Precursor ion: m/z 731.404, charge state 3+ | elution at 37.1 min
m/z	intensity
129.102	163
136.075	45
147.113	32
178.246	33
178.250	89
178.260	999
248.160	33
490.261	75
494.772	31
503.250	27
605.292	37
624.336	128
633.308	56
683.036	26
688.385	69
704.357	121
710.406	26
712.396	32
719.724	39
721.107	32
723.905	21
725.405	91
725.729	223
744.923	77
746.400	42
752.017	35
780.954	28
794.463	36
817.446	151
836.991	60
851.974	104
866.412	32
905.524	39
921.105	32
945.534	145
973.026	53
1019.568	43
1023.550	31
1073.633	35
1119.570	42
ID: GPNNHLLKNMKKIVDQNTK
Match confidence: almost certain
Mods: none; Formula: C94H162N30O28S; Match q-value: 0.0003; From protein: Carboxypeptidase E (CPE, P16870); Position in protein: 206-224; Taxon: Homo sapiens; Order not shown by the fragments: K8-N9, Q16-N17
Marked peaks:
147.11 → y1
248.16 → y2
490.26 → y4
605.29 → y5
704.36 → y6
817.45 → y7
945.53 → y8
1073.63 → y9
723.91 → y12(2+)
836.99 → y14(2+)
905.52 → y15(2+)
1019.57 → y17(2+)
712.40 → y18(3+)
633.31 → b6
746.40 → b7
494.77 → b9(2+)
1119.57 → b10
624.34 → b11(2+)
688.39 → b12(2+)
744.92 → b13(2+)
794.46 → b14(2+)
851.97 → b15(2+)
973.03 → b17(2+)
1023.55 → b18(2+)
129.10 → y1-H2O
725.41 → parent-H2O(3+)
725.73 → parent-NH3(3+)

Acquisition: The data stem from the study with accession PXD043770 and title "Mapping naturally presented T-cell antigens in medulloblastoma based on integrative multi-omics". The origin of the sample is Homo sapiens. The sample: material: brain tumor tissue; clinical group: medulloblastoma; extract: HLA class II immunoprecipitation (Tü39 and L243). The peptides were not produced by a protease digestion step. The mass spectrometer used was Orbitrap Fusion Lumos, with HCD as the fragmentation method.